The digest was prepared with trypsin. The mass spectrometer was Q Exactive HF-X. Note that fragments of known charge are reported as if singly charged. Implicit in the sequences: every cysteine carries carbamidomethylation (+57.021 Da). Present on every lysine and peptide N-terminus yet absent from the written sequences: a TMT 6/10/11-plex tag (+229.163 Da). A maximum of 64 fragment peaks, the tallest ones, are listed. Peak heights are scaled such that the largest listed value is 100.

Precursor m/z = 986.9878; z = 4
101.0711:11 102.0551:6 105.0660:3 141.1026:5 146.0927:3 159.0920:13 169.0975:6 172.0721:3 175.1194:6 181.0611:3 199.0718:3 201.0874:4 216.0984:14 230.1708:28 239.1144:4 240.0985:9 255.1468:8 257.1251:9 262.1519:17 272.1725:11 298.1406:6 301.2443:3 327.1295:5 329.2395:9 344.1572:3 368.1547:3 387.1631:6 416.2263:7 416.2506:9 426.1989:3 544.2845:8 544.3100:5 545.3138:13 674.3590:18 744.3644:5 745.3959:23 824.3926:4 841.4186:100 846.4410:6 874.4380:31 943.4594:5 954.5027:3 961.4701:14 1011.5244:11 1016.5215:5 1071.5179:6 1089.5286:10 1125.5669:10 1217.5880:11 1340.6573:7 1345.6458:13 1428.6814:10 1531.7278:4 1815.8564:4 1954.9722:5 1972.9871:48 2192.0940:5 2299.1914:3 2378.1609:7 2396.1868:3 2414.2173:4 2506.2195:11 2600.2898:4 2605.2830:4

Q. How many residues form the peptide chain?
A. The peptide has 32 residues.

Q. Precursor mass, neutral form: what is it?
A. Mass (neutral) 3943.922 Da, computed as (m/z − 1.00728) × 4.

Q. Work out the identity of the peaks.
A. y1+ +R 175.1194, y2+ +P 272.1725, y4+ +GS 416.2263, y5+ +Q 544.2845, y7+ +AE 744.3644, y8+ +P 841.4186, y9+ +L 954.5027, y10+ +G 1011.5244, y11+ +N 1125.5669, y13+ +SQ 1340.6573, y20+ 2299.1914, y21+ +D 2414.2173, y22+ +W 2600.2898, b1+ +V 329.2395, b3+ +SE 545.3138, b4+ +E 674.3590, b5+ +A 745.3959, b6+ +E 874.4380, b7+ +S 961.4701, b8+ +Q 1089.5286, b9+ +Q 1217.5880, b10+ +Q 1345.6458, b11+ +W 1531.7278, b15+ 2192.0940, b17+ +GE 2378.1609, b18+ +Q 2506.2195, b19+ +V 2605.2830, y2-NH3+ 255.1468, y8-NH3+ 824.3926, y21-H2O+ 2396.1868, b7-H2O+ 943.4594, b8-H2O+ 1071.5179, a1+ 301.2443, a6+ 846.4410, internal PA-CO 141.1026, internal PA 169.0975, internal NG 172.0721, internal EA 201.0874, internal SQ 216.0984, internal QQ 257.1251, internal PAE 298.1406, internal SQQ 344.1572, internal SQNG 387.1631, internal PAEQ 426.1989, immonium Q 101.0711, immonium E 102.0551, immonium W 159.0920, intact tag 230.1708

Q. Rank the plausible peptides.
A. VSEEAESQQQWDTSKGEQVSQNGLPAEQGSPR
Reliability: very strong, 99%

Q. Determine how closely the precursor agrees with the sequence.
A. Calc. m/z 986.9870, error +0.8 ppm.

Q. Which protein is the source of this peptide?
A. Spectrin beta chain, non-erythrocytic 1 (SPTBN1, Q01082), residues 2109 to 2140.